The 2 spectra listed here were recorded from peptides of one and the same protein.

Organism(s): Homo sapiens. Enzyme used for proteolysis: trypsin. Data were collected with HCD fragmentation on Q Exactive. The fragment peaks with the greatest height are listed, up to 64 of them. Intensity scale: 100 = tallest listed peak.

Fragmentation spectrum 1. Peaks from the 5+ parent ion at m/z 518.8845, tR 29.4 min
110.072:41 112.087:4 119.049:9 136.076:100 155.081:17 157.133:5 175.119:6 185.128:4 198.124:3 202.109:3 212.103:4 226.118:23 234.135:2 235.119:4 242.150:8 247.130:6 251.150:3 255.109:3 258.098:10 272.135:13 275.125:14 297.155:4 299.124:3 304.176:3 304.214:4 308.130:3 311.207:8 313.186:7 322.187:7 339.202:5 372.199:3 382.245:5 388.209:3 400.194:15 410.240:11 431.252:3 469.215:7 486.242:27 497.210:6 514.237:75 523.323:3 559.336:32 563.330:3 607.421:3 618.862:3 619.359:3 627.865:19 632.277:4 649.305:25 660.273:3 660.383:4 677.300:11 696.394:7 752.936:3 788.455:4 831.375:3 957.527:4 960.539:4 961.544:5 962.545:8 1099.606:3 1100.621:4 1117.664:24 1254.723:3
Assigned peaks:
110.07 → immonium H
112.09 → immonium R-NH3
136.08 → immonium Y
155.08 → internal PG
157.13 → internal AI-CO
175.12 → y1
185.13 → internal AI
212.10 → internal PN
226.12 → internal PGA
235.12 → internal HP
242.15 → internal GAI
247.13 → internal HH-CO
251.15 → internal IH
255.11 → b2-NH3
272.14 → b2
275.13 → internal HH
304.21 → y2 2+
313.19 → internal GAIA
322.19 → internal AIH
339.20 → internal PGAI
372.20 → a3
388.21 → internal IHH
400.19 → b3
410.24 → internal PGAIA
486.24 → a4
497.21 → b4-NH3
514.24 → b4
523.32 → internal PGAIAI
559.34 → y7 2+
607.42 → y2
618.86 → y8-H2O 2+
619.36 → y8-H2O 2+ M+1
627.87 → y8 2+
649.31 → a5
660.27 → b5-NH3
677.30 → b5
696.39 → y9 2+
752.94 → y10 2+
788.46 → y11 2+
831.38 → b7
1117.66 → y7
1254.72 → y8
Candidates: {"RDQNYPGAIAIHHPNVAEK[TMTpro]R": "confident"}

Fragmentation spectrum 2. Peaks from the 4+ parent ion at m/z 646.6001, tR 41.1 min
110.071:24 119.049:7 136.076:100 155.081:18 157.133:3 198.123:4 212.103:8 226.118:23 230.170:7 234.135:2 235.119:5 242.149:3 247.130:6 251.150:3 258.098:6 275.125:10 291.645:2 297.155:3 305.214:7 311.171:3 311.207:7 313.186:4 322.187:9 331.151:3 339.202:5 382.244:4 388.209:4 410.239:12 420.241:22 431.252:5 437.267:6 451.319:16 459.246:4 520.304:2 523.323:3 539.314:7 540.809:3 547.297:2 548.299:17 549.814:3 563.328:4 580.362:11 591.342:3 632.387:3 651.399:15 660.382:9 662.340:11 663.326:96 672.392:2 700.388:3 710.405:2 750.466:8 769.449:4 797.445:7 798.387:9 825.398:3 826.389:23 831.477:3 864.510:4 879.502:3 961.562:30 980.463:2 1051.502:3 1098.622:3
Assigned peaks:
110.07 → immonium H
136.08 → immonium Y
155.08 → internal PG
212.10 → internal PN
226.12 → internal PGA
235.12 → internal HP
242.15 → internal GAI
247.13 → internal HH-CO
251.15 → internal IH
275.13 → internal HH
305.21 → cleaved tag
311.17 → internal PNV
313.19 → internal GAIA
322.19 → internal AIH
339.20 → internal PGAI
388.21 → internal IHH
410.24 → internal PGAIA
420.24 → b1
451.32 → y1
459.25 → internal AIHH
520.30 → a2
523.32 → internal PGAIAI
540.81 → y7-H2O 2+
548.30 → b2
549.81 → y7 2+
580.36 → y2
651.40 → y3
663.33 → b3
710.41 → y10 2+
750.47 → y4
826.39 → b4
864.51 → y5
879.50 → y14 2+
961.56 → y6
980.46 → b6
1051.50 → b7
1098.62 → y7
Candidates: {"[TMTpro]-DQN[Deamidated]YPGAIAIHHPNVAEK[TMTpro]": "confident"}

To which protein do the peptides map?
Protease 1 (P15636, Achromobacter lyticus).

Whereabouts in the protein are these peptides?
RDQNYPGAIAIHHPNVAEKR (342-361), DQNYPGAIAIHHPNVAEK (343-360).

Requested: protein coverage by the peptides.
The peptides cover 20 of the 653 residues, i.e. 3%.